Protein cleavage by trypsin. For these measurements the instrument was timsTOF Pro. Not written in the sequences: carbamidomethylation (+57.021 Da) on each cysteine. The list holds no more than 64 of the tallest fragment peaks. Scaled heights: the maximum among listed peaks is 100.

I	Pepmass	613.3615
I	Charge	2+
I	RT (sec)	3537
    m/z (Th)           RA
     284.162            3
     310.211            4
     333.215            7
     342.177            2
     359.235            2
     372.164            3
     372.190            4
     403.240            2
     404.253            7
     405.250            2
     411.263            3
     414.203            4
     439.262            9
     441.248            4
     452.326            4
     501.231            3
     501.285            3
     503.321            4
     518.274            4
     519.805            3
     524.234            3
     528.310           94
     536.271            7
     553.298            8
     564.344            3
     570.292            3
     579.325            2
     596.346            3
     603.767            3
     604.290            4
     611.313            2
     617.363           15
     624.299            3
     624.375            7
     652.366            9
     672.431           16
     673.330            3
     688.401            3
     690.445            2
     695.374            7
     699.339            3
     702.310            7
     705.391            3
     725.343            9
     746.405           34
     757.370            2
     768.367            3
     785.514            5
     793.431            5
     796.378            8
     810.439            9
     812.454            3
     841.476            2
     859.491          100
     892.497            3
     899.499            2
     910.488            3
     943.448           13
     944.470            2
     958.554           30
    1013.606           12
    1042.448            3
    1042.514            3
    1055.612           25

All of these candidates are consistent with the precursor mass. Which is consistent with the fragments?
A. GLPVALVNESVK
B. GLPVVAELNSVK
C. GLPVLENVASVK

Answer: C (GLPVLENVASVK).

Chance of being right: 99%
Assigned peaks: 310.211 [internal LPV], 333.215 [y3], 372.190 [internal NVAS], 404.253 [y4], 503.321 [y5], 528.310 [y10++], 553.298 [internal PVLEN], 617.363 [y6], 652.366 [internal PVLENV], 705.391 [b7-H2O], 746.405 [y7], 841.476 [y8-H2O], 859.491 [y8], 958.554 [y9], 1055.612 [y10]